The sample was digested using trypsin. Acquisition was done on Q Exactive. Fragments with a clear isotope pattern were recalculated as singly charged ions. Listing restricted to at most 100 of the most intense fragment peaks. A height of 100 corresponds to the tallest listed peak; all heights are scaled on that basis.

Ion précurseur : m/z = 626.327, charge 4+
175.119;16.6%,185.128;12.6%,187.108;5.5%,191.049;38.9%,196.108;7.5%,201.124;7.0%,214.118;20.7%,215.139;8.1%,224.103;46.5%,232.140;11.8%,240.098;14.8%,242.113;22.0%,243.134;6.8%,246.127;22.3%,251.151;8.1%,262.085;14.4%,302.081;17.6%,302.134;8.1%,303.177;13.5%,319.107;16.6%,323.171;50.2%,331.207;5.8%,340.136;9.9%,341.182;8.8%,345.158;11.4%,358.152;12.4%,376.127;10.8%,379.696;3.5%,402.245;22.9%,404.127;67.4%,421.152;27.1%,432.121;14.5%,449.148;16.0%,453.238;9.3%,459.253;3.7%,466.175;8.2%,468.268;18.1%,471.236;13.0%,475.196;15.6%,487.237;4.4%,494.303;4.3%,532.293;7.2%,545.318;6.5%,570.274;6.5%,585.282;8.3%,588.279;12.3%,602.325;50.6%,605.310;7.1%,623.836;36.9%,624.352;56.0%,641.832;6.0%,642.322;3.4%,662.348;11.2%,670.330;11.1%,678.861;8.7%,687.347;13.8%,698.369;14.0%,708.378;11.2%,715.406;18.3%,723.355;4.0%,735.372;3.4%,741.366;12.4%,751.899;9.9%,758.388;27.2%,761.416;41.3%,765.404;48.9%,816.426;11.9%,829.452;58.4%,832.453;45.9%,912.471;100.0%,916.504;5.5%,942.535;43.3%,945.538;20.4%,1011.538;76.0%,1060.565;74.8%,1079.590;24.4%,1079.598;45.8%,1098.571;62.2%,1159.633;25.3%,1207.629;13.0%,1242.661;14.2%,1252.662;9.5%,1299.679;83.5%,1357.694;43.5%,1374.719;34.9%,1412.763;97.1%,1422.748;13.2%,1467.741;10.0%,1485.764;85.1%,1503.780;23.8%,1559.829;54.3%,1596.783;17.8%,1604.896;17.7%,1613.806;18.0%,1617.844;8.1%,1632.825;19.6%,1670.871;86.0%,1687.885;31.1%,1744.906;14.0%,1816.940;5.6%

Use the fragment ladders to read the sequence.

The 4+ precursor ion, m/z 626.327, has neutral mass 2501.279 Da.

From the C-terminus, the y series, with water plus one proton (19.018) as its origin:
y1 175.119: +156.101 = R
y2 232.140: +57.021 = G
y3 331.207: +99.067 = V
y4 468.268: +137.061 = H
y ion 624.352: +156.084 = a gap that fits R, or G + V (order open)
y ion 761.416: +137.064 = H
y ion 832.453: +71.037 = A
y ion 945.538: +113.085 = L/I
y ion 1060.565: +115.027 = D
y ion 1159.633: +99.068 = V
y ion 1374.719: +215.086 = a gap that fits N + T, or Q + S (order open)
y ion 1744.906: +370.187 = an unread stretch
From the last y ion to the whole peptide (MH+): 757.38 = an unread stretch

b series, reading in from the N-terminus, initial value a proton (1.007):
b2 262.085: +261.078 = a gap that fits C(+57.02) + T, or M(+15.99) + N (order open)
b3 376.127: +114.042 = N
b4 475.196: +99.069 = V
b5 588.279: +113.083 = L/I
b6 687.347: +99.068 = V
b7 758.388: +71.041 = A

Together the steps give [gap 261.078]NVLVA[gap 370.187][gap 215.086]VDLAH[gap 156.084]HVGR, with each open stretch written as its mass. Mass does not tell L from I, so L stands for either.

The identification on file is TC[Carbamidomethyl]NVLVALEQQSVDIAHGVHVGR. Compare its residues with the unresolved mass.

TC[Carbamidomethyl] accounts for the 261.078 gap (calc. 261.078).
LEQ accounts for the 370.187 gap (calc. 370.185).
QS accounts for the 215.086 gap (calc. 215.091).
GV accounts for the 156.084 gap (calc. 156.090).
Calculated mass 2501.281 Da; observed 2501.279 Da.

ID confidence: 0.99
Interpreted peaks:
  1485.764 y14-NH3
  1060.565 y10
  624.352 y6
  832.453 y8
  1357.694 y13-NH3
  761.416 y7
  623.836 y12^2
  1374.719 y13
  758.388 b7
  1159.633 y11
  945.538 y9
  468.268 y4
  1613.806 y15-H2O
  175.119 y1
  475.196 b4
  262.085 b2
  1744.906 y16
  687.347 b6
  741.366 b7-NH3
  588.279 b5
  232.140 y2
  670.330 b6-NH3
  376.127 b3
  751.899 y14^2
  678.861 y13-H2O^2
  302.134 int(SVD)
  570.274 b5-H2O
  331.207 y3